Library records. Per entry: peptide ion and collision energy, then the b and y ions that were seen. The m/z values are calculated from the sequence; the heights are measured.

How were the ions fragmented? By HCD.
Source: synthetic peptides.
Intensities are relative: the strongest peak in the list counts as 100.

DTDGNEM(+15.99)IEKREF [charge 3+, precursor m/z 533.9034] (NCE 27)
mz:217.082 ab:16 (b2)
mz:332.109 ab:1 (b3)
mz:451.230 ab:2 (y3)
mz:484.747 ab:2 (y7(2+))
mz:549.268 ab:5 (y8(2+))
mz:579.325 ab:3 (y4)
mz:606.290 ab:5 (y9(2+))
mz:634.801 ab:41 (y10(2+))
mz:692.314 ab:100 (y11(2+))
mz:708.367 ab:2 (y5)
mz:742.838 ab:3 (y12(2+))
mz:821.452 ab:1 (y6)

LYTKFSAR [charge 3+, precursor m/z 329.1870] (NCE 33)
mz:175.119 ab:33 (y1)
mz:246.156 ab:6 (y2)
mz:304.679 ab:5 (y5(2+))
mz:333.188 ab:27 (y3)
mz:355.203 ab:3 (y6(2+))
mz:480.257 ab:100 (y4)
mz:608.352 ab:35 (y5)
mz:709.399 ab:20 (y6)

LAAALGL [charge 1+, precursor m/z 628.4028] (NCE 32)
mz:132.102 ab:4 (y1)
mz:185.128 ab:31 (b2)
mz:189.123 ab:10 (y2)
mz:256.166 ab:86 (b3)
mz:302.207 ab:14 (y3)
mz:327.203 ab:100 (b4)
mz:373.245 ab:4 (y4)
mz:440.287 ab:13 (b5)
mz:444.282 ab:3 (y5)
mz:497.308 ab:7 (b6)

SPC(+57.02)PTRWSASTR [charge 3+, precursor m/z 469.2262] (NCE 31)
mz:175.119 ab:4 (y1)
mz:185.092 ab:5 (b2)
mz:345.123 ab:4 (b3)
mz:363.199 ab:2 (y3)
mz:432.228 ab:2 (y7(2+))
mz:434.236 ab:4 (y4)
mz:482.752 ab:4 (y8(2+))
mz:521.268 ab:3 (y5)
mz:531.278 ab:100 (y9(2+))
mz:611.293 ab:60 (y10(2+))
mz:659.820 ab:8 (y11(2+))
mz:707.347 ab:3 (y6)

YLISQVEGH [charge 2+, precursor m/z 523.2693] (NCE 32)
mz:156.077 ab:32 (y1)
mz:213.098 ab:50 (y2)
mz:277.155 ab:84 (b2)
mz:342.141 ab:45 (y3)
mz:441.209 ab:31 (y4)
mz:441.738 ab:3 (y8(2+))
mz:569.268 ab:11 (y5)
mz:656.300 ab:100 (y6)
mz:769.384 ab:97 (y7)
mz:882.468 ab:12 (y8)

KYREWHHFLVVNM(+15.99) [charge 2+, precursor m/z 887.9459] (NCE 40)
mz:166.053 ab:47 (y1)
mz:280.096 ab:32 (y2)
mz:379.165 ab:5 (y3)
mz:448.267 ab:9 (b3)
mz:450.727 ab:11 (b6(2+))
mz:519.257 ab:98 (b7(2+))
mz:577.309 ab:16 (b4)
mz:592.791 ab:100 (b8(2+))
mz:649.333 ab:45 (b9(2+))
mz:698.867 ab:14 (b10(2+))
mz:763.389 ab:15 (b5)
mz:900.448 ab:62 (b6)
mz:1037.506 ab:12 (b7)
mz:1184.575 ab:5 (b8)

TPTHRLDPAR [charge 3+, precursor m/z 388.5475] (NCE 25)
mz:175.119 ab:6 (y1)
mz:199.108 ab:11 (b2)
mz:343.209 ab:78 (y3)
mz:364.214 ab:6 (y6(2+))
mz:411.217 ab:22 (b7(2+))
mz:432.744 ab:38 (y7(2+))
mz:458.236 ab:2 (y4)
mz:483.267 ab:100 (y8(2+))
mz:531.794 ab:62 (y9(2+))
mz:571.320 ab:3 (y5)

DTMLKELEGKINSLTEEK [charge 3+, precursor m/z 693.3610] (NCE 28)
mz:147.113 ab:25 (y1)
mz:217.082 ab:25 (b2)
mz:276.155 ab:50 (y2)
mz:348.122 ab:25 (b3)
mz:559.806 ab:75 (y10(2+))
mz:629.839 ab:50 (b11(2+))
mz:706.362 ab:25 (y6)
mz:745.391 ab:50 (y13(2+))
mz:809.438 ab:100 (y14(2+))
mz:820.405 ab:75 (y7)
mz:865.980 ab:50 (y15(2+))
mz:901.964 ab:25 (b16(2+))
mz:931.501 ab:25 (y16(2+))
mz:933.489 ab:50 (y8)
mz:960.471 ab:25 (b8)

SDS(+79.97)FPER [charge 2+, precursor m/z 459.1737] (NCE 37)
mz:175.119 ab:37 (y1)
mz:203.066 ab:3 (b2)
mz:304.162 ab:6 (y2)
mz:401.214 ab:100 (y3)
mz:548.283 ab:17 (y4)

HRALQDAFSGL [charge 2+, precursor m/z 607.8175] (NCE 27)
mz:132.102 ab:29 (y1)
mz:189.123 ab:29 (y2)
mz:276.155 ab:48 (y3)
mz:294.167 ab:10 (b2)
mz:361.191 ab:26 (b6(2+))
mz:365.204 ab:3 (b3)
mz:396.709 ab:99 (b7(2+))
mz:423.224 ab:16 (y4)
mz:470.243 ab:83 (b8(2+))
mz:478.288 ab:12 (b4)
mz:494.261 ab:6 (y5)
mz:513.759 ab:100 (b9(2+))
mz:542.270 ab:57 (b10(2+))
mz:606.347 ab:22 (b5)
mz:609.288 ab:3 (y6)
mz:721.374 ab:38 (b6)
mz:737.346 ab:4 (y7)
mz:792.411 ab:77 (b7)
mz:939.480 ab:84 (b8)
mz:1026.512 ab:19 (b9)
mz:1077.569 ab:6 (y10)
mz:1083.533 ab:23 (b10)